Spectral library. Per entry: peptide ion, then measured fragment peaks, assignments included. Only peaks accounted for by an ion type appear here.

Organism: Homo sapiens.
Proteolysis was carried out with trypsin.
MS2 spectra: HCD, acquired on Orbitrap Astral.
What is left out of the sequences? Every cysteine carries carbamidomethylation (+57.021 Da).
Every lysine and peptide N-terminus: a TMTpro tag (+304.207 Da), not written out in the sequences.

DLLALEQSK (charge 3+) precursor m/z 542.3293
157.133:4 = internal LA-CO
185.129:4 = internal LA
215.138:8 = internal LE-CO
240.098:11 = internal EQ-H2O
243.133:10 = internal LE
258.110:3 = internal EQ
260.674:4 = y2-H2O(2+)
269.677:6 = y2(2+)
305.214:7 = whole tag
314.171:2 = internal ALE
324.704:9 = y3-H2O(2+)
325.195:2 = y3-NH3(2+)
420.240:21 = b1
451.320:44 = y1
520.339:3 = y2-H2O
533.325:34 = b2
536.322:2 = precursor-H2O(3+)
538.352:58 = y2
618.413:8 = a3
646.408:65 = b3
648.397:4 = y3-H2O
649.388:11 = y3-NH3
666.410:23 = y3
689.448:5 = a4
717.445:100 = b4
777.438:3 = y4-H2O
795.451:9 = y4
830.531:12 = b5
959.576:10 = b6
Confidence in the match: 99%

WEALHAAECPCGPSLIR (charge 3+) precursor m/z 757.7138
110.071:100 = H immonium
175.118:18 = y1
181.108:7 = internal HA-CO
209.102:11 = internal HA
305.216:8 = whole tag
322.187:19 = internal ALH
471.260:14 = b5(2+)
506.780:7 = b6(2+)
585.371:15 = y5
606.816:9 = b8(2+)
620.334:8 = b2
642.393:7 = y6
691.373:46 = b3
802.423:11 = y7
804.457:56 = b4
899.473:37 = y8
941.516:8 = b5
1059.510:17 = y9
1188.547:27 = y10
1212.634:6 = b8
1259.585:31 = y11
1330.627:25 = y12
1467.682:8 = y13
Confidence in the match: 99%